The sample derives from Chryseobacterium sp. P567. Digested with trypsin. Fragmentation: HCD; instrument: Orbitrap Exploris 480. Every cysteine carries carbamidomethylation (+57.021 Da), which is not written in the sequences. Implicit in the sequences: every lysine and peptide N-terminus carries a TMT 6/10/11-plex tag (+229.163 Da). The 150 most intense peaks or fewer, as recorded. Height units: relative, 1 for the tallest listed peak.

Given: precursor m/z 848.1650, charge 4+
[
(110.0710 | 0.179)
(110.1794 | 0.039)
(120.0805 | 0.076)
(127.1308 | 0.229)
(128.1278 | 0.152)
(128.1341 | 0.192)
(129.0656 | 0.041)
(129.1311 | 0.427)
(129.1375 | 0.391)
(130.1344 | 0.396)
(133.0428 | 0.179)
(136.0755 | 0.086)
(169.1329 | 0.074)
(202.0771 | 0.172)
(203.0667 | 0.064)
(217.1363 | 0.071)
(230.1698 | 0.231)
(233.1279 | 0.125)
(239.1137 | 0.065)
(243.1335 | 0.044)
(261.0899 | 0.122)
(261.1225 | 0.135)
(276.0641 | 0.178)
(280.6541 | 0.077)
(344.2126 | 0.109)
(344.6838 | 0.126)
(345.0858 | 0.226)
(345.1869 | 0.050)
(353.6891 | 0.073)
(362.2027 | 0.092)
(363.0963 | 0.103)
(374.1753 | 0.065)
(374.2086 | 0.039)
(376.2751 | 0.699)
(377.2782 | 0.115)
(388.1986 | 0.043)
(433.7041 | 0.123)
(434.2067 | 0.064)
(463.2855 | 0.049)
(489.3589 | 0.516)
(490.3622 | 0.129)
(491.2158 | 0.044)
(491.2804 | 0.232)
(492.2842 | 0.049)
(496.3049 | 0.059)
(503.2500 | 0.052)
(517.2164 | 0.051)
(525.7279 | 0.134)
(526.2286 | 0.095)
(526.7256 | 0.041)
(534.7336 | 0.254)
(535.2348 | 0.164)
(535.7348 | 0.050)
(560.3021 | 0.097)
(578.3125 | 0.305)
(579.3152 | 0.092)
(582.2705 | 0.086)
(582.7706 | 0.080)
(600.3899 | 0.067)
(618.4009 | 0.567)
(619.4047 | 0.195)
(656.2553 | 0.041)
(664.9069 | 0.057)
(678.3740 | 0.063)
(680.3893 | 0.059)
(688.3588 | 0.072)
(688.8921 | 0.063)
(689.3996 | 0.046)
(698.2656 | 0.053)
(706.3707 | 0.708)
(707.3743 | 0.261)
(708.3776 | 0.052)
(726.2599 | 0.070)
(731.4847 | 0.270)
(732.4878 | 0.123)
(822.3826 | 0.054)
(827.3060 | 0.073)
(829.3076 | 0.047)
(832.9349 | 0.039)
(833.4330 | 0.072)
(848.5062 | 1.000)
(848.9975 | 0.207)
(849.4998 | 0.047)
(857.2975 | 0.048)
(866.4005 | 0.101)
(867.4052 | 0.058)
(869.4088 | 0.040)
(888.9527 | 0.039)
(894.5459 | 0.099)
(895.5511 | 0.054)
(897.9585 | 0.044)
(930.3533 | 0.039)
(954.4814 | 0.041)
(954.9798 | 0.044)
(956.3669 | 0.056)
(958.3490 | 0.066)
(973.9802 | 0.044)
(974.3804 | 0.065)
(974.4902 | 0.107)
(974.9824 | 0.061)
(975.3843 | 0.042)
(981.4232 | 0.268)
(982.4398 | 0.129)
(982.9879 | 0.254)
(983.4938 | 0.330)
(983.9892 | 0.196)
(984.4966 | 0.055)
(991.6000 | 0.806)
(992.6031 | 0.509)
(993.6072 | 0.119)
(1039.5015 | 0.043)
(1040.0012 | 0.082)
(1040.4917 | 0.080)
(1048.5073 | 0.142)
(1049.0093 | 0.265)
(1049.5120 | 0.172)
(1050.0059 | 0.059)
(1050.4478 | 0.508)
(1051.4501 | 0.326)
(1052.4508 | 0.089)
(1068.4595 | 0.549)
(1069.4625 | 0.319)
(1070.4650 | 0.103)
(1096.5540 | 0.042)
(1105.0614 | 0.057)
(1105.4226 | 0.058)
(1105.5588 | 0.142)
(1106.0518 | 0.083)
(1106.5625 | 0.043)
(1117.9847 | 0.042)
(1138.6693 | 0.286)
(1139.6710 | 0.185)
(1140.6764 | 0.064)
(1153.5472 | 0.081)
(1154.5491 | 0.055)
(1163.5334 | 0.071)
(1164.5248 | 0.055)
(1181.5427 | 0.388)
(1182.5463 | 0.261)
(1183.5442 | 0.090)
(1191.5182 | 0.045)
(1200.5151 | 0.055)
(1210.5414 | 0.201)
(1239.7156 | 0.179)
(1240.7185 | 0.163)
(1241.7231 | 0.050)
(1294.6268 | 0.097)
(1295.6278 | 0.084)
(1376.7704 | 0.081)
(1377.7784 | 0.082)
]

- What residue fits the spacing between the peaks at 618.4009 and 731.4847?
  A gap of 113.0838 fits leucine or isoleucine (L/I), residue mass 113.0841.

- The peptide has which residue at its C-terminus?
  K, lysine.

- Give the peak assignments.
  376.2751 → y(1) +K
489.3589 → y(2) +I
618.4009 → y(3) +E
731.4847 → y(4) +I
894.5459 → y(5) +Y
991.6000 → y(6) +P
496.3049 → y(6)^2+
1138.6693 → y(7) +F
1239.7156 → y(8) +T
1376.7704 → y(9) +H
688.8921 → y(9)^2+
832.9349 → y(12)^2+ +CGA
954.4814 → y(14)^2+ +NE
982.9879 → y(15)^2+ +G
1048.5073 → y(16)^2+ +M
344.2126 → b(1) +N
491.2804 → b(2) +F
578.3125 → b(3) +S
706.3707 → b(4) +Q
866.4005 → b(5) +C
981.4232 → b(6) +D
1068.4595 → b(7) +S
1181.5427 → b(8) +L
1294.6268 → b(9) +L
600.3899 → y(3)-H2O
973.9802 → y(15)-H2O^2+
1039.5015 → y(16)-H2O^2+
1040.0012 → y(16)-NH3^2+
560.3021 → b(3)-H2O
688.3588 → b(4)-H2O
1050.4478 → b(7)-H2O
1163.5334 → b(8)-H2O
1117.9847 → b(18)-NH3^2+
1191.5182 → b(19)-NH3^2+
463.2855 → a(2)
678.3740 → a(4)
1153.5472 → a(8)
129.0656 → int GA
203.0667 → int DS
233.1279 → int PY-CO
239.1137 → int HT
243.1335 → int IE
261.1225 → int PY
276.0641 → int CD
345.0858 → int CDS-H2O
363.0963 → int CDS
374.2086 → int PYI
503.2500 → int PYIE
110.0710 → Imm-H
120.0805 → Imm-F
133.0428 → Imm-C(cam)
136.0755 → Imm-Y
230.1698 → cleaved tag
127.1308 → tag reporter
128.1278 → tag reporter
128.1341 → tag reporter
129.1311 → tag reporter
129.1375 → tag reporter
130.1344 → tag reporter
377.2782 → y(1) M+1
490.3622 → y(2) M+1
492.2842 → b(2) M+1
579.3152 → b(3) M+1
619.4047 → y(3) M+1
689.3996 → y(9)^2+ M+1
707.3743 → b(4) M+1
708.3776 → b(4) M+2
732.4878 → y(4) M+1
833.4330 → y(12)^2+ M+1
867.4052 → b(5) M+1
895.5511 → y(5) M+1
954.9798 → y(14)^2+ M+1
983.4938 → y(15)^2+ M+1
983.9892 → y(15)^2+ M+2
984.4966 → y(15)^2+ M+3
992.6031 → y(6) M+1
993.6072 → y(6) M+2
1049.0093 → y(16)^2+ M+1
1049.5120 → y(16)^2+ M+2
1050.0059 → y(16)^2+ M+3
1051.4501 → b(7)-H2O M+1
1052.4508 → b(7)-H2O M+2
1069.4625 → b(7) M+1
1070.4650 → b(7) M+2
1139.6710 → y(7) M+1
1140.6764 → y(7) M+2
1154.5491 → a(8) M+1
1182.5463 → b(8) M+1
1183.5442 → b(8) M+2
1240.7185 → y(8) M+1
1241.7231 → y(8) M+2
1295.6278 → b(9) M+1
1377.7784 → y(9) M+1

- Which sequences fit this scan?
    NFSQCDSLLMGNECGAHTFPYIEIK [0.99]

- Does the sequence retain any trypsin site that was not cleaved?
  No, none.

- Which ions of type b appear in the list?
  b1, b2, b3, b4, b5, b6, b7, b8 and b9.